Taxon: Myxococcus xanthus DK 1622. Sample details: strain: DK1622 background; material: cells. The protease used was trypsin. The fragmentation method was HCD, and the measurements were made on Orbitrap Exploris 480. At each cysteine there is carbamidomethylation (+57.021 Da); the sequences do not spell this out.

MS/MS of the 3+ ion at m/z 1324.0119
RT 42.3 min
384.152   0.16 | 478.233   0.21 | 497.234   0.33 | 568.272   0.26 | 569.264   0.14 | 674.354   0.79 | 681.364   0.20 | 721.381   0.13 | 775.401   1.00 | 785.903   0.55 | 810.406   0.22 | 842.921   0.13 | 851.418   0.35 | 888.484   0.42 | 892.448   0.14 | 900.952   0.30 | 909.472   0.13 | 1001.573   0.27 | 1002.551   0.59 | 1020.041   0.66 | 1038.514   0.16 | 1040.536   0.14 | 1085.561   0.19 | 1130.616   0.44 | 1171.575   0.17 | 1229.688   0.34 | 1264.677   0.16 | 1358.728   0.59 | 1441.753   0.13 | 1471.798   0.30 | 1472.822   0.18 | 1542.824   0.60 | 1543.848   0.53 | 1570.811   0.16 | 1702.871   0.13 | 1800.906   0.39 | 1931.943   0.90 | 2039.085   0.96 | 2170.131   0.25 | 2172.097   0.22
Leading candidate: TTDVTGSVKLPENVEMVMPGDNIAIEVELITPVAMEK
Est. probability: 90%
Mass error: +2.6 ppm
Matched intensity: 83%
Backbone bonds with an ion: 16 of 36
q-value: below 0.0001
Neutral mass: 3969.014 Da
Labelled peaks: int. PGDN (384.152); y4 (478.233); int. PGDNI (497.234); int. PGDNIA (568.272); y6 (674.354); b14^2+ (721.381); y7 (775.401); b15^2+ (785.903); b16-NH3^2+ (842.921); b16^2+ (851.418); y8 (888.484); b17-NH3^2+ (892.448); b17^2+ (900.952); y9 (1001.573); b10 (1002.551); y19^2+ (1020.041); y20^2+ (1085.561); y10 (1130.616); y11 (1229.688); y12 (1358.728); b14 (1441.753); y13 (1471.798); y14 (1542.824); b15 (1570.811); b17 (1800.906); b18 (1931.943); y19 (2039.085); y20 (2170.131)